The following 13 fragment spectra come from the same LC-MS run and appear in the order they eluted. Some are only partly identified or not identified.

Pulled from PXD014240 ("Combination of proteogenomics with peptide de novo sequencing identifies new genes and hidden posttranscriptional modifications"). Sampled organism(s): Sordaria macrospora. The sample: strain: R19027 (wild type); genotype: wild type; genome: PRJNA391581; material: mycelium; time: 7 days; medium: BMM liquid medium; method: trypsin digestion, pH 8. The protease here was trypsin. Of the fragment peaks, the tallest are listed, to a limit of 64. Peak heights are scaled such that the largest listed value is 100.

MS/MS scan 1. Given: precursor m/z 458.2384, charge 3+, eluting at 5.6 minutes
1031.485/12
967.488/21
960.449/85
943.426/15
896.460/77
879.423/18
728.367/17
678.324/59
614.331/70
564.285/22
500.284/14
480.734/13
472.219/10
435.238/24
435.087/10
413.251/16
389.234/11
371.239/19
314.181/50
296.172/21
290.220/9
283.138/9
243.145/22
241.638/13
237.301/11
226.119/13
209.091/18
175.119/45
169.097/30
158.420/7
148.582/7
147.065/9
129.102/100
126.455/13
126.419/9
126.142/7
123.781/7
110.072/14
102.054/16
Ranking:
#1 VNKAPANGGELM(ox)R	99%
Theoretical neutral mass: 1371.6929 Da; Share of listed intensity explained: 54%; Protein match: Fimbrin (SMACR_06170, A0A8S8ZRL9); Residues: 462-474; Neutral mass: 1371.693 Da
Annotated peaks: 175.119: y1, 435.238: y3, 564.285: y4, 678.324: y6, 960.449: y9, 480.734: y9(2+), 1031.485: y10, 413.251: b4, 371.239: y3-CH4SO, 500.284: y4-CH4SO, 728.367: y7-CH4SO, 896.460: y9-CH4SO, 943.426: y9-NH3, 472.219: y9-NH3(2+), 283.138: int. PAN, 314.181: int. NKA, 102.054: imm(E)

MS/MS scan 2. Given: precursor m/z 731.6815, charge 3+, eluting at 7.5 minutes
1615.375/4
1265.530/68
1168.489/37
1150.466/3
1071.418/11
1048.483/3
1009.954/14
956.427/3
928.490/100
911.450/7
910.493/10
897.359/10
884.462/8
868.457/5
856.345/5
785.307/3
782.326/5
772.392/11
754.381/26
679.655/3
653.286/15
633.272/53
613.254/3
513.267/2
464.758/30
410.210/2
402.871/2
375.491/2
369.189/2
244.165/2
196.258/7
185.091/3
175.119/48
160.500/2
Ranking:
#1 PPSQAGDEDRPDPSPTNTRR	90%
Theoretical neutral mass: 2192.0206 Da; Share of listed intensity explained: 72%; Protein match: Calcium permease (SMACR_04124, A0A8S8ZGD2); Residues: 3-22; Neutral mass: 2192.023 Da
Annotated peaks: 175.119: y1, 928.490: y8, 464.758: y8(2+), 1048.483: y19(2+), 410.210: b4, 653.286: b7, 782.326: b8, 897.359: b9, 1265.530: b12, 633.272: b12(2+), 1009.954: b19(2+), 910.493: y8-H2O, 513.267: y9-H2O(2+), 185.091: int. PS, 369.189: int. DRP

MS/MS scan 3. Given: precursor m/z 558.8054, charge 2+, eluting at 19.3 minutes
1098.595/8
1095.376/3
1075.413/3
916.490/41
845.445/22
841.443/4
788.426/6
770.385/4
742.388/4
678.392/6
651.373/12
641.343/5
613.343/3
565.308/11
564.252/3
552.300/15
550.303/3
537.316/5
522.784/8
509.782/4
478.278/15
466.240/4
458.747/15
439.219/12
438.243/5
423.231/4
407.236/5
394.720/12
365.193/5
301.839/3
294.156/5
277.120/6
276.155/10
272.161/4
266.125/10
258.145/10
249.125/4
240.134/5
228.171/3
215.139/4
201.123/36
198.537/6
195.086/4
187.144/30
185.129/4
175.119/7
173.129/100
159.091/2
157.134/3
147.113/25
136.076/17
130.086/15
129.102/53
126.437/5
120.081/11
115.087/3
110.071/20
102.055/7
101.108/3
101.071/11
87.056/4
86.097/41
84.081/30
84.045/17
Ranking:
#1 SLAGHVLYEK	99%
Theoretical neutral mass: 1115.5975 Da; Share of listed intensity explained: 78%; Protein match: SCD domain-containing protein (SMACR_03947, A0A8S8ZYE5); Residues: 602-611; Neutral mass: 1115.596 Da
Annotated peaks: 147.113: y1, 276.155: y2, 439.219: y3, 552.300: y4, 651.373: y5, 788.426: y6, 394.720: y6(2+), 845.445: y7, 423.231: y7(2+), 916.490: y8, 458.747: y8(2+), 201.123: b2, 272.161: b3, 466.240: b5, 565.308: b6, 678.392: b7, 841.443: b8, 129.102: y1-H2O, 130.086: y1-NH3, 258.145: y2-H2O, 173.129: a2, 438.243: a5, 537.316: a6, 550.303: p-NH3(2+), 157.134: int. LA-CO, 185.129: int. LA, 195.086: int. GH, 266.125: int. AGH, 294.156: int. GHV, 365.193: int. AGHV, 84.045: imm(E-H2O), 84.081: imm(K-NH3), 86.097: imm(L/I), 101.108: imm(K), 102.055: imm(E), 110.071: imm(H), 136.076: imm(Y)

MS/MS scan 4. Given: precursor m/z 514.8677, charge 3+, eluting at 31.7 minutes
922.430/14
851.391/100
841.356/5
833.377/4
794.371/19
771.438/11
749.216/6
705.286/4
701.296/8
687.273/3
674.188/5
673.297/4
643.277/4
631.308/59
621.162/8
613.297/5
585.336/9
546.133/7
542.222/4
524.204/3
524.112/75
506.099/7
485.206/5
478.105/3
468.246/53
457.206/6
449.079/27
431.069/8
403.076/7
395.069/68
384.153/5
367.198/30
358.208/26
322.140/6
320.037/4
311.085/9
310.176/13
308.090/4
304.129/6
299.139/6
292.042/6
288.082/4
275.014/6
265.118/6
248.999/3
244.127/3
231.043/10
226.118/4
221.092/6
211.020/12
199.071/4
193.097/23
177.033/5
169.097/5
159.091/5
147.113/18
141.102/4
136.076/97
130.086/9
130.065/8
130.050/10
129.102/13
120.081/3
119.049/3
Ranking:
#1 C(gsh)DPAGYYTGYK	85%
#2 something else	15%
Theoretical neutral mass: 1541.5803 Da; Share of listed intensity explained: 66%; Protein match: Proteasome alpha-type subunits domain-containing protein (SMACR_05500, A0A8S9A1W0); Residues: 152-162; Neutral mass: 1541.581 Da
Annotated peaks: 147.113: y1, 310.176: y2, 367.198: y3, 468.246: y4, 631.308: y5, 794.371: y6, 851.391: y7, 922.430: y8, 524.112: b2, 621.162: b3, 749.216: b5, 129.102: y1-H2O, 130.086: y1-NH3, 613.297: y5-H2O, 833.377: y7-H2O, 506.099: b2-H2O, 674.188: b4-H2O, 141.102: int. PA-CO, 169.097: int. PA, 193.097: int. GY-CO, 221.092: int. GY, 226.118: int. PAG, 265.118: int. YT, 304.129: int. YTG-H2O, 322.140: int. YTG, 384.153: int. GYY, 485.206: int. GYYT, 136.076: imm(Y)

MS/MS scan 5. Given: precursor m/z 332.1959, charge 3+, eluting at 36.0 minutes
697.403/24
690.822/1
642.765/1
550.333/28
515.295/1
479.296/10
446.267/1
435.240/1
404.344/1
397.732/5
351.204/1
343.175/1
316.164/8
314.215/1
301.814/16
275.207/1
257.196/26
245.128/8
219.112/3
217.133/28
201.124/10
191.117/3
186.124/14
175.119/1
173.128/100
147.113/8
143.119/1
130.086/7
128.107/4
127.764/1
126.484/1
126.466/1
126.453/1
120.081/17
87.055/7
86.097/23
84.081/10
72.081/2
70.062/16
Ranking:
#1 SLPFAFGKK	99%
Theoretical neutral mass: 993.5648 Da; Share of listed intensity explained: 84%; Protein match: PH domain-containing protein (SMACR_00211, A0A8S9A1B3); Residues: 426-434; Neutral mass: 993.566 Da
Annotated peaks: 147.113: y1, 275.207: y2, 479.296: y4, 550.333: y5, 697.403: y6, 397.732: y7(2+), 201.124: b2, 130.086: y1-NH3, 257.196: y2-H2O, 173.128: a2, 186.124: int. GK, 191.117: int. FA-CO, 217.133: int. PF-CO, 219.112: int. FA, 245.128: int. PF, 316.164: int. PFA, 84.081: imm(K-NH3), 86.097: imm(L/I), 120.081: imm(F)

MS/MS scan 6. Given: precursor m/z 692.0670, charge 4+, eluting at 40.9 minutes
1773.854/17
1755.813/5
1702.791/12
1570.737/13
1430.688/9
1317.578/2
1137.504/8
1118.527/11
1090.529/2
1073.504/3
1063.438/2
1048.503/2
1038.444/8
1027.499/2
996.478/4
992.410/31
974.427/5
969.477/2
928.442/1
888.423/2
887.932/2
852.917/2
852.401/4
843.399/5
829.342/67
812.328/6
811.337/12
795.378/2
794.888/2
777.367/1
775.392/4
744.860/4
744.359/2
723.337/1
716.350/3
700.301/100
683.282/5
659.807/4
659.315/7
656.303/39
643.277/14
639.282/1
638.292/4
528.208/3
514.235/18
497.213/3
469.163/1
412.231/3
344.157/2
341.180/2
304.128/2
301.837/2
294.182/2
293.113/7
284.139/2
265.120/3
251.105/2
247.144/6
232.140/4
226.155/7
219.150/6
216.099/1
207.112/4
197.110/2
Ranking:
#1 KPWEDPKDYSALGTNAYEGED(-h2o)GQGR	85%
#2 something else	15%
Theoretical neutral mass: 2764.2365 Da; Share of listed intensity explained: 80%; Protein match: FAS1 domain-containing protein (SMACR_05783, A0A8S8ZEW8); Residues: 132-156; Neutral mass: 2764.239 Da
Annotated peaks: 232.140: y2, 514.235: y5, 643.277: y6, 700.301: y7, 829.342: y8, 992.410: y9, 1063.438: y10, 226.155: b2, 412.231: b3, 656.303: b5, 996.478: b8, 659.315: b11(2+), 1430.688: b12, 744.359: b13(2+), 794.888: b14(2+), 1702.791: b15, 1773.854: b16, 497.213: y5-NH3, 683.282: y7-NH3, 811.337: y8-H2O, 638.292: b5-H2O, 639.282: b5-NH3, 1570.737: b14-H2O, 843.399: b15-NH3(2+), 1755.813: b16-H2O, 216.099: int. TN, 251.105: int. YS, 265.120: int. YE-CO, 284.139: int. PW, 293.113: int. YE, 341.180: int. DPK, 344.157: int. GTNA, 528.208: int. PWED

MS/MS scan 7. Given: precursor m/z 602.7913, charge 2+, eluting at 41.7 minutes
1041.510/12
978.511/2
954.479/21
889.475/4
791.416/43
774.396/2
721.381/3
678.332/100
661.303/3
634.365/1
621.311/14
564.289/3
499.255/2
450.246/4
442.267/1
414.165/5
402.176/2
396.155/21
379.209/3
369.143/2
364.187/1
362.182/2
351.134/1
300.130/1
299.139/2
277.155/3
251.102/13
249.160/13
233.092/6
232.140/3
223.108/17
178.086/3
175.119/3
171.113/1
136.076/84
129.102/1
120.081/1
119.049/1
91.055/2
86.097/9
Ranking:
#1 YSYLGGNAFGR	99%
Theoretical neutral mass: 1203.5673 Da; Share of listed intensity explained: 94%; Protein match: V-type proton ATPase subunit C (SMACR_08457, A0A8S8ZI23); Residues: 340-350; Neutral mass: 1203.568 Da
Annotated peaks: 175.119: y1, 232.140: y2, 379.209: y3, 450.246: y4, 564.289: y5, 621.311: y6, 678.332: y7, 791.416: y8, 954.479: y9, 1041.510: y10, 251.102: b2, 414.165: b3, 362.182: y3-NH3, 661.303: y7-NH3, 774.396: y8-NH3, 233.092: b2-H2O, 396.155: b3-H2O, 223.108: a2, 171.113: int. LG, 249.160: int. YL-CO, 277.155: int. YL, 300.130: int. GGNA, 364.187: int. SYL, 86.097: imm(L/I), 120.081: imm(F), 136.076: imm(Y)

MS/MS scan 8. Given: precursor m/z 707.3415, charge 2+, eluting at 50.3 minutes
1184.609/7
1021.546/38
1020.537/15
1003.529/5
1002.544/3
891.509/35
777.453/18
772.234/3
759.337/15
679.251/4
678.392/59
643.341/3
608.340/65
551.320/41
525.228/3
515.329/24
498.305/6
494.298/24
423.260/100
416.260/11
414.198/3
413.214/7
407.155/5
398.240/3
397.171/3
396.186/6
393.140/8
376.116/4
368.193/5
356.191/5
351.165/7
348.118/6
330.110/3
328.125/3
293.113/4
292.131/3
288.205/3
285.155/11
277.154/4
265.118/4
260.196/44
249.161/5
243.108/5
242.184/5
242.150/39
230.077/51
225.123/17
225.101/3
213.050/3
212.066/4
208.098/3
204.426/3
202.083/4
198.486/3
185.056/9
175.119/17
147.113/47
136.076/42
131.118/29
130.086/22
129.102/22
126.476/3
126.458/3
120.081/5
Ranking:
#1 DNYENVYVQIR isolated at M+1	85%
#2 something else	15%
Theoretical neutral mass: 1411.6732 Da; Share of listed intensity explained: 35%; Protein match: JmjC domain-containing protein (SMACR_02541, A0A8S8ZTK4); Residues: 193-203; Neutral mass: 1412.668 Da (M+1 peak)
Annotated peaks: 175.119: y1, 288.205: y2, 416.260: y3, 515.329: y4, 678.392: y5, 891.509: y7, 1020.537: y8, 230.077: b2, 393.140: b3, 498.305: y4-NH3, 1002.544: y8-H2O, 1003.529: y8-NH3, 212.066: b2-H2O, 213.050: b2-NH3, 376.116: b3-NH3, 202.083: a2, 407.155: int. NYE, 136.076: imm(Y), 1021.546: y8 isotope

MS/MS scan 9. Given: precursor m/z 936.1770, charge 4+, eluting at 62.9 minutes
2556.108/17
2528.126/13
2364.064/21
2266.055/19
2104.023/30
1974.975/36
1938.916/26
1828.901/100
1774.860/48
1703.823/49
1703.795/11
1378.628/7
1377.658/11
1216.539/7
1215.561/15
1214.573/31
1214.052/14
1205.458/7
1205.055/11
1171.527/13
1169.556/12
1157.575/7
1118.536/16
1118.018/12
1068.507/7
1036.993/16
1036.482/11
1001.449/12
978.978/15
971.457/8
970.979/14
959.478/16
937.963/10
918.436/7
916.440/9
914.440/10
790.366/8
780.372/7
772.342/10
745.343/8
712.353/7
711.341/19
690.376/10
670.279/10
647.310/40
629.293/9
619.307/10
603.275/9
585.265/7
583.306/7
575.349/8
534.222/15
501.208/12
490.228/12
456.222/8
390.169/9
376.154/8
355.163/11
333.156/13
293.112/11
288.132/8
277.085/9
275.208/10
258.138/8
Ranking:
#1 HESFPISTGEEYEYDQ(deam)PTALAHIDFTRDEGER isolated at M+1	70%
#2 HESFPISTGEEYEYDQPTALAHIDFTRDEGER isolated at M+2	15%
#3 something else	15%
Deamidation and a 13C precursor both add about 1 Da.
Protein match: GA4 desaturase (SMACR_08858, A0A8S8ZFC6); Residues: 146-177; Neutral mass: 3740.679 Da (M+1 peak)
Annotated peaks, taking the likeliest candidate: 490.228: y4, 914.440: y16(2+), 978.978: y17(2+), 1036.482: y18(2+), 1118.018: y19(2+), 2364.064: y20, 501.208: b4, 711.341: b6, 1938.916: y17-H2O, 780.372: b7-H2O

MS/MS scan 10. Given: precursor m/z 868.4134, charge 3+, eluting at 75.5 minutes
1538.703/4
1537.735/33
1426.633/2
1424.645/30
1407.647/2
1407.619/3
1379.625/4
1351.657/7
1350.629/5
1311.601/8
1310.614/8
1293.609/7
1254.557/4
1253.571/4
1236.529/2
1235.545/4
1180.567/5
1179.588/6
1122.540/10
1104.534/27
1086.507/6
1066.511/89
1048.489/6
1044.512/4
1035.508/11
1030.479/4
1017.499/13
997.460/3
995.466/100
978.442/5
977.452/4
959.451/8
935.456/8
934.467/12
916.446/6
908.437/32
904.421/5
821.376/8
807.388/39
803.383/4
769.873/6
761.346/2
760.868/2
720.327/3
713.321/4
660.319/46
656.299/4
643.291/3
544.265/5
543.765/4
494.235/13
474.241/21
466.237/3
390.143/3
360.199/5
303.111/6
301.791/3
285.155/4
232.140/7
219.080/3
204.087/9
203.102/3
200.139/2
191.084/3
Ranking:
#1 LGADHPSTLTS(fo)MANLASTFWNQGR	20%
#2 LGADHPS(fo)TLTSMANLASTFWNQGR	5%
#3 LGADHPSTLT(fo)SMANLASTFWNQGR	5%
#4 something else	70%
The fragments leave the site open.
Neutral mass: 2602.218 Da
Annotated peaks, taking the likeliest candidate: 232.140: y2, 360.199: y3, 474.241: y4, 660.319: y5, 807.388: y6, 908.437: y7, 995.466: y8, 1066.511: y9, 1179.588: y10, 494.235: b5, 1310.614: b13, 1424.645: b14, 1537.735: b15, 643.291: y5-NH3, 977.452: y8-H2O, 978.442: y8-NH3, 1048.489: y9-H2O, 904.421: y16-NH3(2+), 761.346: b8-H2O, 1407.619: b14-NH3, 466.237: a5

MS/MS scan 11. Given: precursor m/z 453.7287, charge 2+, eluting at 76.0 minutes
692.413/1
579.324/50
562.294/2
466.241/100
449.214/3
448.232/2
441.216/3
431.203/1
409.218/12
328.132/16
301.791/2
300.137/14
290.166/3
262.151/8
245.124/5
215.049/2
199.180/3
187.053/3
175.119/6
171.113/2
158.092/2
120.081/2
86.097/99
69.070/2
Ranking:
#1 C(pyrocam)AILGFSR	75%
#2 something else	25%
Neutral mass: 905.443 Da
Annotated peaks: 175.119: y1, 262.151: y2, 409.218: y3, 466.241: y4, 579.324: y5, 290.166: y5(2+), 692.413: y6, 215.049: b2, 328.132: b3, 441.216: b4, 158.092: y1-NH3, 245.124: y2-NH3, 448.232: y4-H2O, 449.214: y4-NH3, 562.294: y5-NH3, 187.053: a2, 300.137: a3, 171.113: int. LG, 86.097: imm(L/I), 120.081: imm(F)

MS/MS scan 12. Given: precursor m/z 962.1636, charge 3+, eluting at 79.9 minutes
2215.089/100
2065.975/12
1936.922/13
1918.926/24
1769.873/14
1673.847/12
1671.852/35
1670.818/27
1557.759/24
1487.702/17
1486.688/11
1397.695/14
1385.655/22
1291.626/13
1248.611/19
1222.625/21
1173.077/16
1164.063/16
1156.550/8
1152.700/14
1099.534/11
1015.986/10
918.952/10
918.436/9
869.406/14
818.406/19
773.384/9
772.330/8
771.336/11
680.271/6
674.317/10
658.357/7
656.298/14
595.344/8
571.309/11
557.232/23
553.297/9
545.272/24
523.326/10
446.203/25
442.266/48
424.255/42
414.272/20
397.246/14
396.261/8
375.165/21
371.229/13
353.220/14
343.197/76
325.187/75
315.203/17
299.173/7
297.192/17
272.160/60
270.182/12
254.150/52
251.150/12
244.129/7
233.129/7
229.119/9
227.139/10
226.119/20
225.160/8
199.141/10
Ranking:
#1 VATAVVEPYNAVLATHSTLEHSDVTFL	90%
Theoretical neutral mass: 2883.4654 Da; Share of listed intensity explained: 65%; Protein match: Tubulin alpha chain (SMACR_04628, A0A8S9A4Y9); Residues: 178-204; Neutral mass: 2883.469 Da
Annotated peaks: 818.406: y7, 1248.611: y11, 1385.655: y12, 1486.688: y13, 1557.759: y14, 1670.818: y15, 1769.873: y16, 2215.089: y20, 272.160: b3, 343.197: b4, 442.266: b5, 1099.534: y20-NH3(2+), 1164.063: y21-NH3(2+), 254.150: b3-H2O, 325.187: b4-H2O, 424.255: b5-H2O, 523.326: b6-H2O, 315.203: a4, 414.272: a5, 226.119: int. ATA-H2O, 229.119: int. VE, 244.129: int. ATA, 270.182: int. AVV, 371.229: int. TAVV, 375.165: int. PYN, 446.203: int. PYNA, 545.272: int. PYNAV, 658.357: int. PYNAVL, 1487.702: y13 isotope

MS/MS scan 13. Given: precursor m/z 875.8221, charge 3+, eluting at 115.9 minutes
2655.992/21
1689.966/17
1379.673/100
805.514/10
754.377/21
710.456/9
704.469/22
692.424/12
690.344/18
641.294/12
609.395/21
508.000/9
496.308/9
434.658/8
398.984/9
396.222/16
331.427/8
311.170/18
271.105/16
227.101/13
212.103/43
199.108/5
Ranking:
#1 LLPLATILTPNVPEANTLLLEAGHD	60%
#2 something else	40%
Neutral mass: 2624.444 Da
Annotated peaks: 271.105: y2, 641.294: y6, 754.377: y7, 1379.673: y13, 690.344: y13(2+), 609.395: b6, 704.469: b7-H2O, 199.108: int. TP, 212.103: int. PN, 227.101: int. PE, 311.170: int. PNV